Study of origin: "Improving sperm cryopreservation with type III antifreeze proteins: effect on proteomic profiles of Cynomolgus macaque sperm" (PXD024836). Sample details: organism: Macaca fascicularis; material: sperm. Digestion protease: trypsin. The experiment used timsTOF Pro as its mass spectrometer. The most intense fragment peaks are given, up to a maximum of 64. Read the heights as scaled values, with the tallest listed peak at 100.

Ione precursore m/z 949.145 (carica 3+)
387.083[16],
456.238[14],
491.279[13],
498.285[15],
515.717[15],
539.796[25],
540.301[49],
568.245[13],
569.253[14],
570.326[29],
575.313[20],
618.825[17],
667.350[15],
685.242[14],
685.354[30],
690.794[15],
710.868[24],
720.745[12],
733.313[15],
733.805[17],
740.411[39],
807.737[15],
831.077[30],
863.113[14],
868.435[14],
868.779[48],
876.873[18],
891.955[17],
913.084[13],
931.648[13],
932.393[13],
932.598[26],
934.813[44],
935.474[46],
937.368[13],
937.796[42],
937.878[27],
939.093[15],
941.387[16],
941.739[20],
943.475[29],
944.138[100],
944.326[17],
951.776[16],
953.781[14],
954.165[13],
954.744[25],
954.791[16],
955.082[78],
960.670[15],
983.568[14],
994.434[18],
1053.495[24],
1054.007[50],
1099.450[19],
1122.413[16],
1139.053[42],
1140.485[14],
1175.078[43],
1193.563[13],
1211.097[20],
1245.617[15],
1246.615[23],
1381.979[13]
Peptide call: LEIAAAK[Carbamyl]NTNNNQSPSAPPAKPPSTQR (prob. 40%) or none of these (prob. 60%)
Peak labels:
- b5+, 498.285
- y10++, 539.796
- y11++, 575.313
- y12++, 618.825
- y6-H2O+, 667.350
- y6+, 685.354
- y14++, 710.868
- b7+, 740.411
- y25+++, 868.435
- p-NH3+++, 943.475
- y20++, 1053.495
- y21++, 1139.053
- y24++, 1245.617